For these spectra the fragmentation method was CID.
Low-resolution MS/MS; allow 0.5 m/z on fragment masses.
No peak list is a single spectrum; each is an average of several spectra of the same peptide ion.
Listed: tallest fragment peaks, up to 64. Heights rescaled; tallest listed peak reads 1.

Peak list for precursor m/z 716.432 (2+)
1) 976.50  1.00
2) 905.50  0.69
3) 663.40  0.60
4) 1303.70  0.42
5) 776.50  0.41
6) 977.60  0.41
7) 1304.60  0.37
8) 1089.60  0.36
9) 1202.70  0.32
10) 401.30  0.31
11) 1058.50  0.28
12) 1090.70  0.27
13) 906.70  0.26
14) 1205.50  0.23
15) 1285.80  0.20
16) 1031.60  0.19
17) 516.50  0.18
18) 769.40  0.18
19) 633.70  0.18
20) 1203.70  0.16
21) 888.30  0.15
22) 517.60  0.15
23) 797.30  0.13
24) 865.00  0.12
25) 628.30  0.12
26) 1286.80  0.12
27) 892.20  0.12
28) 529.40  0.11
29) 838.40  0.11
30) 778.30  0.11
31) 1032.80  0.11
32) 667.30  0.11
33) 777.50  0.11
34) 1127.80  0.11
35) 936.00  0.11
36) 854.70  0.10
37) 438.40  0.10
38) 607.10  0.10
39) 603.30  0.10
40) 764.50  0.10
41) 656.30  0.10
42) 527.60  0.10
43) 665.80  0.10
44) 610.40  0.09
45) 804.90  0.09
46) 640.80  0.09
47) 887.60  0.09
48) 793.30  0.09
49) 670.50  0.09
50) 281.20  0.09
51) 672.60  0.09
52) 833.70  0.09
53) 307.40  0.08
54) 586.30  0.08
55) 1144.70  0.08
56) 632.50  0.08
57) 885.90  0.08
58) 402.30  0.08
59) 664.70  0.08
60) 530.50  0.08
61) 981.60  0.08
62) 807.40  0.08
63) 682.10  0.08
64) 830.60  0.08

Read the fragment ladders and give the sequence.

The 2+ precursor at m/z 716.432 corresponds to a neutral mass of 1430.849 Da.

y fragments, read from the C-terminus, starting with one water and one proton (19.018):
y? 401.30: +382.28 = an unread stretch
y? 663.40: +262.10 = a mass that would fit D + F, or D + M(+15.99), or M + M, or V + Y
y? 776.50: +113.10 = L/I
y? 905.50: +129.00 = E
y? 976.50: +71.00 = A
y? 1089.60: +113.10 = L/I
y? 1202.70: +113.10 = L/I
y? 1303.70: +101.00 = T
From the last y ion to the whole peptide (MH+): 128.16 = K/Q

The b series goes from the N-terminus, and its starting value is a proton (1.007):
b? 656.30: +655.29 = an unread stretch
b? 769.40: +113.10 = L/I
b? 1031.60: +262.20 = a mass that would fit D + F, or D + M(+15.99), or M + M, or V + Y
b? 1144.70: +113.10 = L/I
From the final b ion to the whole peptide (MH+ minus water): 269.15 = a mass that would fit L/I + R

What the steps support is (K/Q)TLLAEL(262.20 Da)L(269.15 Da); they leave the rest open. Read L as L or I.

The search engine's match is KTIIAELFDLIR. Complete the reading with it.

The gap of 262.20 is FD, calculated 262.095.
The gap of 269.15 is IR, calculated 269.185.
The whole peptide comes to 1430.850 Da, against 1430.849 measured.

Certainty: 99%
Fragment matches: 401.30 = y3, 402.30 = y3 isotope, 516.50 = b9(2+) or y4, 656.30 = b6, 663.40 = y5, 769.40 = b7, 776.50 = y6, 777.50 = y6 isotope, 905.50 = y7, 976.50 = y8, 977.60 = y8 isotope, 1031.60 = b9, 1089.60 = y9, 1090.70 = y9 isotope, 1144.70 = b10, 1202.70 = y10, 1203.70 = y10 isotope, 1303.70 = y11, 1304.60 = y11 isotope